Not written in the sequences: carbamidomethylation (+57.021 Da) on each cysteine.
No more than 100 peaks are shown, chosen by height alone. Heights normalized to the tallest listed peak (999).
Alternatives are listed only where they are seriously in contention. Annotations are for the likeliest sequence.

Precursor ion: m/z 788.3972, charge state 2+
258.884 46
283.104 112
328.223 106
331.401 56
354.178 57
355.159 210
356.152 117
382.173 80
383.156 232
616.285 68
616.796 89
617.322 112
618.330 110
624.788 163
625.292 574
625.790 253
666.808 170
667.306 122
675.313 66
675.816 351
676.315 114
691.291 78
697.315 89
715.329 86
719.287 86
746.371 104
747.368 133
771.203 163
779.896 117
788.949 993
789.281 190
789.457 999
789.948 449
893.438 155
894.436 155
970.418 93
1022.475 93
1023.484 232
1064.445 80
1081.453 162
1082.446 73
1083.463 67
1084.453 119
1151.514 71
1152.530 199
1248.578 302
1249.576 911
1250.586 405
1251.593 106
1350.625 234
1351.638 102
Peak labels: 617.32: y5, 746.37: y6, 893.44: y7, 1022.48: y8, 1151.51: y9, 1248.58: y10, 624.79: y10(2+), 675.31: y11(2+), 328.22: b3, 616.29: y10-NH3(2+), 666.81: y11-NH3(2+), 779.90: p-NH3(2+), 667.31: y11-NH3(2+) isotope, 894.44: y7 isotope
Leading candidate: LLTPEEFEAIEER
Probability correct: 99%
Mods: none; Theoretical neutral mass: 1574.7828 Da; Precursor mass error: -1.9 ppm; Backbone bonds with an ion: 7 of 12; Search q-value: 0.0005; Residues whose order the peaks leave open: A9-R13

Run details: Protein cleavage by trypsin. Tandem mass spectra were obtained on Orbitrap Exploris 480.